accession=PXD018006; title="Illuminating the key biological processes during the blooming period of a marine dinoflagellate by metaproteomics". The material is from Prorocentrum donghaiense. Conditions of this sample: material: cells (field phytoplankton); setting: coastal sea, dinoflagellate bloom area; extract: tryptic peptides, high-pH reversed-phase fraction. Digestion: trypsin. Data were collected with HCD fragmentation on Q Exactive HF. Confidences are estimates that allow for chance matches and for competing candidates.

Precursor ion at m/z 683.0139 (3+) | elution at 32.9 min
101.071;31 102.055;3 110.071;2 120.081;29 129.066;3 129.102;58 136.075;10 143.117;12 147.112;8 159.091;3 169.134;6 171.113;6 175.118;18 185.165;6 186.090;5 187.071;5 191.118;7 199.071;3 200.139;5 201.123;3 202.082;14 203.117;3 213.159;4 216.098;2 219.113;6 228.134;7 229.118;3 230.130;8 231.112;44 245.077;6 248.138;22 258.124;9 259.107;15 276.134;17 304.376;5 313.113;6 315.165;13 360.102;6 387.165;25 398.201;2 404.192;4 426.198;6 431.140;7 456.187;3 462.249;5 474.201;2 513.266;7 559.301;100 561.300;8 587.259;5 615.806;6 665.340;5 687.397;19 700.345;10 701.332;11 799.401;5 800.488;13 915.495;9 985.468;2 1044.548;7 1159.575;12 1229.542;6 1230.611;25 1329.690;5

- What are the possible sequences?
  QFQSNLVADEDLKPGMVR
P(correct): 0.99

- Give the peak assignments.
  y5 = 559.301 | a1 = 101.071 | immonium F = 120.081 | y11 = 1230.611 | b3-NH3 = 387.165 | a2 = 248.138 | y6 = 687.397 | y1 = 175.118 | b2 = 276.134 | b2-NH3 = 259.107 | internal SN = 202.082 | internal SNL = 315.165 | internal VA-CO = 143.117 | y10 = 1159.575 | b6-H2O = 700.345 | b2-H2O = 258.124 | internal NL = 228.134 | internal ADED = 431.140 | y9 = 1044.548 | internal DED = 360.102 | internal VA = 171.113 | y11^2 = 615.806 | b11-H2O = 1229.542 | internal LV-CO = 185.165 | internal DE = 245.077 | y12 = 1329.690 | b7-H2O = 799.401 | internal AD = 187.071 | internal NL-CO = 200.139 | b5-H2O = 587.259 | y12^2 = 665.340 | y4 = 462.249 | internal LV = 213.159 | b3 = 404.192 | internal DL = 229.118 | immonium E = 102.055 | internal DL-CO = 201.123 | y3^2 = 203.117 | b4-NH3 = 474.201 | b9-H2O = 985.468 | internal QS = 216.098

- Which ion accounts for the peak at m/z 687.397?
  Identity of m/z 687.397: y6 - the last 6 residues (KPGMVR), charge 1+.

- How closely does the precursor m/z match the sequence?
  Using the theoretical m/z of 683.0141, one obtains an error of -0.3 ppm.